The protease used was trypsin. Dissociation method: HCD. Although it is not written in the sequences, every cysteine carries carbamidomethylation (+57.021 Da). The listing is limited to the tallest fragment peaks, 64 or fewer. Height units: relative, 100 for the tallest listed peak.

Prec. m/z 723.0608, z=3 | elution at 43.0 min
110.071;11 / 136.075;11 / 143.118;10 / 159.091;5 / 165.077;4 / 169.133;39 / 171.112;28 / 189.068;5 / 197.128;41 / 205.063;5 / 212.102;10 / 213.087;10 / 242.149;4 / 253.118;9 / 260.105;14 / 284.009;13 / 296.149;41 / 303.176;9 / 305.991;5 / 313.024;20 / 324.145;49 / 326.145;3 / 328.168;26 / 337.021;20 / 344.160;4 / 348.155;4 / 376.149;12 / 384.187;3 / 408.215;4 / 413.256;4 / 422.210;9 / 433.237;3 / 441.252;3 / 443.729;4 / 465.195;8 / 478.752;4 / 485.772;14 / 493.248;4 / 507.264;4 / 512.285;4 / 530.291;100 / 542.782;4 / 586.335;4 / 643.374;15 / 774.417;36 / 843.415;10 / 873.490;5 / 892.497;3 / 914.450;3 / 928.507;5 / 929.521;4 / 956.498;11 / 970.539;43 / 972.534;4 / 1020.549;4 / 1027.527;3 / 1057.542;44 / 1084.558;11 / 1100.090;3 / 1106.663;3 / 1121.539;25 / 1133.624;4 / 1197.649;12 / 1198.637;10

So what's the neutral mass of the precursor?
Take the m/z, subtract 1.00728, multiply what remains by 3, and you get 2166.161 Da.

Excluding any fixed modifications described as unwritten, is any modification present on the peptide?
Yes. On the peptide: oxidation on M9.

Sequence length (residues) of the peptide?
Residues: 21.

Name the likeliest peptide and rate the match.
VAAPNLSRM[Oxidation]GAIPVMIPAQSK
Estimated probability: 0.99
Other possibilities: n/a

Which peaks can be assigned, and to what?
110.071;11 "unknown" / 136.075;11 "unknown" / 143.118;10 "a2" / 159.091;5 "unknown" / 165.077;4 "unknown" / 169.133;39 "unknown" / 171.112;28 "b2" / 189.068;5 "unknown" / 197.128;41 "unknown" / 205.063;5 "unknown" / 212.102;10 "unknown" / 213.087;10 "unknown" / 242.149;4 "b3" / 253.118;9 "unknown" / 260.105;14 "unknown" / 284.009;13 "unknown" / 296.149;41 "unknown" / 303.176;9 "unknown" / 305.991;5 "unknown" / 313.024;20 "unknown" / 324.145;49 "unknown" / 326.145;3 "unknown" / 328.168;26 "int PVM" / 337.021;20 "unknown" / 344.160;4 "unknown" / 348.155;4 "unknown" / 376.149;12 "unknown" / 384.187;3 "int PAQS" / 408.215;4 "unknown" / 413.256;4 "unknown" / 422.210;9 "unknown" / 433.237;3 "y4" / 441.252;3 "int IPVM" / 443.729;4 "unknown" / 465.195;8 "unknown" / 478.752;4 "b9^2+" / 485.772;14 "y9^2+" / 493.248;4 "unknown" / 507.264;4 "b10^2+" / 512.285;4 "y5-H2O" / 530.291;100 "y5" / 542.782;4 "b11^2+" / 586.335;4 "unknown" / 643.374;15 "y6" / 774.417;36 "y7" / 843.415;10 "unknown" / 873.490;5 "y8" / 892.497;3 "b9-CH4SO" / 914.450;3 "unknown" / 928.507;5 "a9" / 929.521;4 "unknown" / 956.498;11 "b9" / 970.539;43 "y9" / 972.534;4 "unknown" / 1020.549;4 "unknown" / 1027.527;3 "unknown" / 1057.542;44 "unknown" / 1084.558;11 "b11" / 1100.090;3 "unknown" / 1106.663;3 "unknown" / 1121.539;25 "unknown" / 1133.624;4 "unknown" / 1197.649;12 "b12" / 1198.637;10 "unknown"